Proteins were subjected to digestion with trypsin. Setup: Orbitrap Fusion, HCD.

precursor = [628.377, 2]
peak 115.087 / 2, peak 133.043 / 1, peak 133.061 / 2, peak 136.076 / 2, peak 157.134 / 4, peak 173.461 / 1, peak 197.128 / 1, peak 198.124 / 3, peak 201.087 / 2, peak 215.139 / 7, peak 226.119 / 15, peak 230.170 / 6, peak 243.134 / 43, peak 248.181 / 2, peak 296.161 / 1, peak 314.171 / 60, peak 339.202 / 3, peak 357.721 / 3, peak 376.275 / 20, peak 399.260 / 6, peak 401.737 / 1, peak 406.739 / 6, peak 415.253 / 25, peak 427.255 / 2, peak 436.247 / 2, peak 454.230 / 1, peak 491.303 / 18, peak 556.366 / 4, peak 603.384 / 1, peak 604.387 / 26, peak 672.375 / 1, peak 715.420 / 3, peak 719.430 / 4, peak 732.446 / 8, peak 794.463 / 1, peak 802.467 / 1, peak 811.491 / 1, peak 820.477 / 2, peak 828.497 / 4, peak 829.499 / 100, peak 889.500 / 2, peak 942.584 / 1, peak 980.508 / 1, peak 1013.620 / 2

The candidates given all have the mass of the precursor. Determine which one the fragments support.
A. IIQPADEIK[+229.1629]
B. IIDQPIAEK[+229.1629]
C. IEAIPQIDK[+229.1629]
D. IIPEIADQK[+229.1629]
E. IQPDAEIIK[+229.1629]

Answer C: IEAIPQIDK[+229.1629]. Match counts for b and y ions: 1 for A, 1 for B, 11 for C, 1 for D and 3 for E.

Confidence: very high
Assignments: 376.275 -> y1 | 491.303 -> y2 | 604.387 -> y3 | 732.446 -> y4 | 829.499 -> y5 | 415.253 -> y5++ | 942.584 -> y6 | 1013.620 -> y7 | 243.134 -> b2 | 314.171 -> b3 | 427.255 -> b4 | 715.420 -> y4-NH3 | 357.721 -> y4-H2O++ | 811.491 -> y5-H2O | 406.739 -> y5-NH3++ | 296.161 -> b3-H2O | 215.139 -> a2 | 399.260 -> a4 | 198.124 -> int(PQ-CO) | 201.087 -> int(EA) | 226.119 -> int(PQ) | 339.202 -> int(IPQ) | 454.230 -> int(PQID) | 230.170 -> cleaved tag